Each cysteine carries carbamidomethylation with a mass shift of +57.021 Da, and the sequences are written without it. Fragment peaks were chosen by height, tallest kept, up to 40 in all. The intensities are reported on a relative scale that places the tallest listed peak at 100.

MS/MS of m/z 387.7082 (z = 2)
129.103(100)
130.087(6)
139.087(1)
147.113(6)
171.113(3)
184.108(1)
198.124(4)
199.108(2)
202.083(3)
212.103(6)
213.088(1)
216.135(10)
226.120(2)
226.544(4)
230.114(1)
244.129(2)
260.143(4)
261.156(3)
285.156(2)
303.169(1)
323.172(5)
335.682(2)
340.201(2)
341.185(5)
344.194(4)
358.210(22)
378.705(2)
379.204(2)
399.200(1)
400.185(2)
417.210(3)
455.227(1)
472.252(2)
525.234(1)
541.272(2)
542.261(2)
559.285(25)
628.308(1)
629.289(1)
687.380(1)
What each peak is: 129.103 (y(1)-18) | 559.285 (y(5)) | 358.210 (y(3)) | 216.135 (b(2)) | 212.103 (int NP) | 147.113 (y(1)) | 130.087 (y(1)-17) | 341.185 (y(3)-17) | 344.194 (y(6)(2+)) | 198.124 (b(2)-18) | 417.210 (b(4)) | 202.083 (int SN) | 261.156 (y(2)) | 542.261 (y(5)-17) | 472.252 (y(4)) | 400.185 (b(4)-17) | 199.108 (b(2)-17) | 285.156 (b(3)-18) | 340.201 (y(3)-18) | 244.129 (y(2)-17) | 378.705 (precursor-18(2+)) | 541.272 (y(5)-18) | 335.682 (y(6)-17(2+)) | 399.200 (b(4)-18) | 303.169 (b(3)) | 455.227 (y(4)-17) | 184.108 (int NP-28) | 687.380 (y(6)) | 628.308 (b(6))
Peptide: SKSNPNK
Posterior probability: 99%
Also possible: none
Chemical formula: C31H55N11O12; Error: -1.7 ppm; Intensity explained: 89%; Bonds covered: 6 of 6; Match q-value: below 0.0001; Protein match: Stage V sporulation protein S (Ferpe_1257, H9UCU4); Protein positions: 8-14; Organism: Fervidobacterium pennivorans; Observed mass: 773.402 Da

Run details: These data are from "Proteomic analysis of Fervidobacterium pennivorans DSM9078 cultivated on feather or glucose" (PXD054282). Sample species: Fervidobacterium pennivorans DSM 9078. Recorded for this sample: strain: DSM 9078; genome: CP003260. Cleavage enzyme: trypsin. The mass spectrometer was Orbitrap Exploris 480.